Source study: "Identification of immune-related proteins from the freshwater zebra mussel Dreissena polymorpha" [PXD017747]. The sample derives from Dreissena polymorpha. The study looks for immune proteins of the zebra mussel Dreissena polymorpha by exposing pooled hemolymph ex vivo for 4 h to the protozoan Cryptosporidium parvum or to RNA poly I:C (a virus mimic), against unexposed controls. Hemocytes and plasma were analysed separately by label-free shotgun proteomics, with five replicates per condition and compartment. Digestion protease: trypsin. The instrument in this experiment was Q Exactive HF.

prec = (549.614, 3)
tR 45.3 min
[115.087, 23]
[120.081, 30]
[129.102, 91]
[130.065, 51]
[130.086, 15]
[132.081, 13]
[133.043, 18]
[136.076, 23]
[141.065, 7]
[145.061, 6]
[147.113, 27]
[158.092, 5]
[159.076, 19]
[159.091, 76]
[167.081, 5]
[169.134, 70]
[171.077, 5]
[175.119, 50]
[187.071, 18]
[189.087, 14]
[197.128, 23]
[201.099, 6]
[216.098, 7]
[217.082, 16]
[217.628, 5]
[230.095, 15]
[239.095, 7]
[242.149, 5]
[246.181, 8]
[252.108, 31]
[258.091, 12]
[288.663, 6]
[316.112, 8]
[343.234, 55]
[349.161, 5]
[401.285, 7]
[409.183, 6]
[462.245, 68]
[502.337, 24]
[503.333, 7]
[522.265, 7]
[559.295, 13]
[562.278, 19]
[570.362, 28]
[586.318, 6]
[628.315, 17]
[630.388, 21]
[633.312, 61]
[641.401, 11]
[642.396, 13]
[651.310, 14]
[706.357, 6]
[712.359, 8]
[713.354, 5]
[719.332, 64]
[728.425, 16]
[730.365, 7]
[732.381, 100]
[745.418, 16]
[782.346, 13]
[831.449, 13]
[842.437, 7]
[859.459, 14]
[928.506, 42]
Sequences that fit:
* HNPLPC[Carbamidomethyl]PVVAQC[Carbamidomethyl]VR (very high, 99%)
Formula: C70H115N23O19S2; Intensity explained: 35%; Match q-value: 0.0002; Protein: Uncharacterized protein (DPMN_153806, A0A9D4FQK8); Neutral mass: 1645.820 Da
Identified fragments:
C(cam) immonium	133.043
y1-NH3+	158.092
y1+	175.119
b2+	252.108
b3+	349.161
b4+	462.245
b5+	559.295
y4+	562.278
y5+	633.312
b6+	719.332
y6+	732.381
y7+	831.449
y8+	928.506